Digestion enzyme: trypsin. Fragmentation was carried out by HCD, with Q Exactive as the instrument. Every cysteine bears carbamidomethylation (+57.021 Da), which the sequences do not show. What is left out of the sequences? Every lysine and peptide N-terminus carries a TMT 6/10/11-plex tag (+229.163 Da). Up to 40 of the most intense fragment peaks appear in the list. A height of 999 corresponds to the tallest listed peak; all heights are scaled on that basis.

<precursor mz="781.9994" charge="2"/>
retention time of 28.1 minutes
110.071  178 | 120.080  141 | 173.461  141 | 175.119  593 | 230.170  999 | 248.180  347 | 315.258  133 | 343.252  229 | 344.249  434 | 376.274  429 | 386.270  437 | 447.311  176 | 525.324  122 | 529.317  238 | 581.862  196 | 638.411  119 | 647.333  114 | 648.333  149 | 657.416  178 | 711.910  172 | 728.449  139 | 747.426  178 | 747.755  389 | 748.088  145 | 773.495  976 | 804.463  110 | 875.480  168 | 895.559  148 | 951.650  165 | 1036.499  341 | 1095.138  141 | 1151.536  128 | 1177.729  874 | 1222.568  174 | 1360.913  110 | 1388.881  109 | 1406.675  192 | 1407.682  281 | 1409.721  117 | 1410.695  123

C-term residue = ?
R (arginine).

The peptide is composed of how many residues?
Length: 12 residues.

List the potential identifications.
RPELAVPGLLLR
Posterior probability: 99%
Alternative assignments: none

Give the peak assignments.
230.170 intact tag; 773.495 precursor-NH3++; 1177.729 y11; 175.119 y1; 386.270 b1; 581.862 b9++; 951.650 y9; 895.559 b6; 525.324 b8++; 638.411 b10++; 1388.881 b11

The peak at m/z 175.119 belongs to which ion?
The peak at m/z 175.119 is the ion y1, which here means the last residue (R), charge 1+.

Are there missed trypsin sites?
Zero.

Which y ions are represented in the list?
y1, y9 and y11.